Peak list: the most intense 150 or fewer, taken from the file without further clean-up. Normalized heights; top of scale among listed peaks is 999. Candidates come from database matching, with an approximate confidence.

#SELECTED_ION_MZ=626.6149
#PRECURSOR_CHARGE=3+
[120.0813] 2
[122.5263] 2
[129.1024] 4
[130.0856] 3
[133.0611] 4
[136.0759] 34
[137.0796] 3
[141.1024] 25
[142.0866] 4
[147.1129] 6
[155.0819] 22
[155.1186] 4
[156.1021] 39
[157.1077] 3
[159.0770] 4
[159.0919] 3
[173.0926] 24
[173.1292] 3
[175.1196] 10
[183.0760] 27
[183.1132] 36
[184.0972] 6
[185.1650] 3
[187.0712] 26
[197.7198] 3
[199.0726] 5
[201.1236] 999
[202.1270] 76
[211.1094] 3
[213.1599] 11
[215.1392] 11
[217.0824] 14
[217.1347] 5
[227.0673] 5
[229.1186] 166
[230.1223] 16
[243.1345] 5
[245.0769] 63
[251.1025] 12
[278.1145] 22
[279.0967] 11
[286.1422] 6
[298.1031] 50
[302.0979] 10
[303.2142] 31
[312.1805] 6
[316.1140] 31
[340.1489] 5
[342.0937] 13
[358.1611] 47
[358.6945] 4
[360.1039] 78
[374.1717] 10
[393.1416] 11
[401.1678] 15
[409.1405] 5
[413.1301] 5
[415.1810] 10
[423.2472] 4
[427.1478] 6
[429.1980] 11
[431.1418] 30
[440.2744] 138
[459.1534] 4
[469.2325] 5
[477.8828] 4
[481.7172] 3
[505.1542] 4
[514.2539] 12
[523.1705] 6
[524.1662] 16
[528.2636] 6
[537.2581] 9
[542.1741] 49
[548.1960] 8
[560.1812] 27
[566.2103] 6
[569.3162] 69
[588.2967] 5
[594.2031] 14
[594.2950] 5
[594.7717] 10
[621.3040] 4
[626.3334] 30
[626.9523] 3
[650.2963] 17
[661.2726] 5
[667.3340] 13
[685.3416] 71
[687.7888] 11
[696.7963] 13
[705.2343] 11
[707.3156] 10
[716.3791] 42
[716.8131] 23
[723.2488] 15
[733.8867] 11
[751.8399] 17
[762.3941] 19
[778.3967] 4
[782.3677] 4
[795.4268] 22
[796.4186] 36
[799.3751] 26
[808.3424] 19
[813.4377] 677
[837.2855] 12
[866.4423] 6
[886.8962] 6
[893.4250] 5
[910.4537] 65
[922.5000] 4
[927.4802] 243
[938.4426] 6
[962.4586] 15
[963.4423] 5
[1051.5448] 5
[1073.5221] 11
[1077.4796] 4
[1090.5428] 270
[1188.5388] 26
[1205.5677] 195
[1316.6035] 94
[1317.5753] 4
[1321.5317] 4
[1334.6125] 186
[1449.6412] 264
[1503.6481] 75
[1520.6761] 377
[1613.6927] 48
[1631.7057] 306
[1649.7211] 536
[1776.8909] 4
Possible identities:
#1 DIEADEDYNPFEHRK: almost certain
Modified residues: none | Elemental formula: C81H116N22O30 | Calculated monoisotopic mass: 1876.8228 Da | Precursor error: +0.1 ppm | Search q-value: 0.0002 | Residues the ladder does not order: D1-I2
Fragment matches:
* 147.1129 = y1
* 303.2142 = y2
* 440.2744 = y3
* 569.3162 = y4
* 716.3791 = y5
* 358.6945 = y5++
* 813.4377 = y6
* 927.4802 = y7
* 1090.5428 = y8
* 1205.5677 = y9
* 1334.6125 = y10
* 1449.6412 = y11
* 1520.6761 = y12
* 1649.7211 = y13
* 229.1186 = b2
* 358.1611 = b3
* 429.1980 = b4
* 129.1024 = y1-H2O
* 130.0856 = y1-NH3
* 423.2472 = y3-NH3
* 795.4268 = y6-H2O
* 910.4537 = y7-NH3
* 1073.5221 = y8-NH3
* 537.2581 = y8-NH3++
* 1188.5388 = y9-NH3
* 594.7717 = y9-NH3++
* 1316.6035 = y10-H2O
* 1317.5753 = y10-NH3
* 716.8131 = y11-NH3++
* 1503.6481 = y12-NH3
* 751.8399 = y12-H2O++
* 1631.7057 = y13-H2O
* 211.1094 = b2-H2O
* 340.1489 = b3-H2O
* 201.1236 = a2
* 159.0770 = AD-CO internal
* 187.0712 = AD internal
* 215.1392 = IE-CO internal
* 217.0824 = DE-CO internal
* 227.0673 = DE-H2O internal
* 243.1345 = IE internal
* 245.0769 = DE internal
* 251.1025 = DY-CO internal
* 278.1145 = YN internal
* 279.0967 = DY internal
* 298.1031 = EAD-H2O internal
* 316.1140 = EAD internal
* 342.0937 = DED-H2O internal
* 360.1039 = DED internal
* 374.1717 = PFE internal
* 393.1416 = DYN internal
* 431.1418 = ADED internal
* 523.1705 = DEDY internal
* 667.3340 = PFEHR internal
* 120.0813 = imm(F)
* 136.0759 = imm(Y)
* 137.0796 = imm(Y) 13C
* 202.1270 = a2 13C
* 230.1223 = b2 13C

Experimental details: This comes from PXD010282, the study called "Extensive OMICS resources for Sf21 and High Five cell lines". Organisms in this study: Spodoptera frugiperda and Trichoplusia ni. Sample details: strain: High Five; material: cells; extract: tryptic peptides, high pH reversed-phase prefractionated; method: MaxQuant Andromeda peak list, HCD FTMS. Proteins were proteolysed with trypsin. Processing: isotope clusters collapsed and converted to charge 1; other peaks left as measured.